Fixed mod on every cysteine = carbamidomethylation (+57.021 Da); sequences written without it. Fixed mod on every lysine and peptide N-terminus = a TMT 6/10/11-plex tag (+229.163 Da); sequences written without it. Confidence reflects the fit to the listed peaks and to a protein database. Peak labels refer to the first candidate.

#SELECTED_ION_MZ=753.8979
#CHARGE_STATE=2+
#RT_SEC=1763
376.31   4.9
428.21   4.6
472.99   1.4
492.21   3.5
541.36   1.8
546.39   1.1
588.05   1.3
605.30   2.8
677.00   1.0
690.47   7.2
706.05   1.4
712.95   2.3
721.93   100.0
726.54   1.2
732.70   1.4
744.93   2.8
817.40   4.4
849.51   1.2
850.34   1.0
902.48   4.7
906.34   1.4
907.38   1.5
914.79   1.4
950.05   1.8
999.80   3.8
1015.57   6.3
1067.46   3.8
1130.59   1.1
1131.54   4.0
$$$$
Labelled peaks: {"376.31": "y1 +K", "690.47": "y4 +AQD", "902.48": "y6 +PD", "1015.57": "y7 +L", "492.21": "b2 +M[Oxidation]D", "605.30": "b3 +L", "817.40": "b5 +PD", "1131.54": "b8 +AQD", "744.93": "prec-H2O^2"}
Candidate sequences:
1. M[Oxidation]DLPDAQDK - secure
Cleavages seen: 4 of 8 | Taxon: Homo sapiens | Order taken from the database: M1-D2, P4-D5, A6-D8

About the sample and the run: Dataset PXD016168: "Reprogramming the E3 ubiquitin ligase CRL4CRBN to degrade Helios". Sample species: Homo sapiens. Sample details: run type: fraction series; strain: Jurkat; material: cells; health: T-cell acute lymphoblastic leukemia cell line; time: 4 hours; tmt channels: vehicle (DMSO) x3, ALV1 1 µM, ALV2 1 µM; fraction: 3. The sample was digested using trypsin. Acquisition details: instrument Orbitrap Fusion Lumos, fragmentation CID. Expect fragment mass errors of up to 0.5 m/z.